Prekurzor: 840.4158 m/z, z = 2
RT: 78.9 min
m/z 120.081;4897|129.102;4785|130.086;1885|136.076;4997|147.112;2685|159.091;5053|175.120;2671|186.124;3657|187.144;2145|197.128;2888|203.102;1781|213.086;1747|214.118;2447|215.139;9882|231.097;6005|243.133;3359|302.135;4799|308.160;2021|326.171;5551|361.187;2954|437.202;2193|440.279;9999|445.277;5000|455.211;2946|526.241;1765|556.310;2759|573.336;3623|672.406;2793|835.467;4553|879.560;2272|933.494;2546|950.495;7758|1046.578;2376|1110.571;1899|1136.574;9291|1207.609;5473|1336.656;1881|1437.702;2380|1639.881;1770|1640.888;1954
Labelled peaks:
m/z 147.112: y1 +K
m/z 445.277: y4 +GQL
m/z 573.336: y5 +Q
m/z 672.406: y6 +V
m/z 835.467: y7 +Y
m/z 950.495: y8 +D
m/z 1136.574: y9 +W
m/z 1207.609: y10 +A
m/z 1336.656: y11 +E
m/z 1437.702: y12 +T
m/z 243.133: b2 +EI
m/z 129.102: y1-H2O
m/z 130.086: y1-NH3
m/z 556.310: y5-NH3
m/z 326.171: b3-H2O
m/z 455.211: b4-H2O
m/z 215.139: a2
m/z 203.102: internal-TE-CO
m/z 213.086: internal-TE-H2O
m/z 231.097: internal-TE
m/z 302.135: internal-TEA
m/z 136.076: immonium Y
m/z 159.091: immonium W
Candidate: EITEAWDYVQGQLK
Certainty: 0.99
Other possibilities: none in contention
Formula: C76H114N18O25; Calculated monoisotopic mass: 1678.8203 Da; Share of listed intensity explained: 67%; Protein match: Tetraspanin (100121421, A0A7M7INX4); Residues: 137-150; Precursor neutral mass: 1678.817 Da

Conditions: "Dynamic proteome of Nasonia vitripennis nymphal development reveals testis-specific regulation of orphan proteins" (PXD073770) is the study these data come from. Sample organism: Nasonia vitripennis. For digestion, trypsin was used. Which instrument? Q Exactive HF.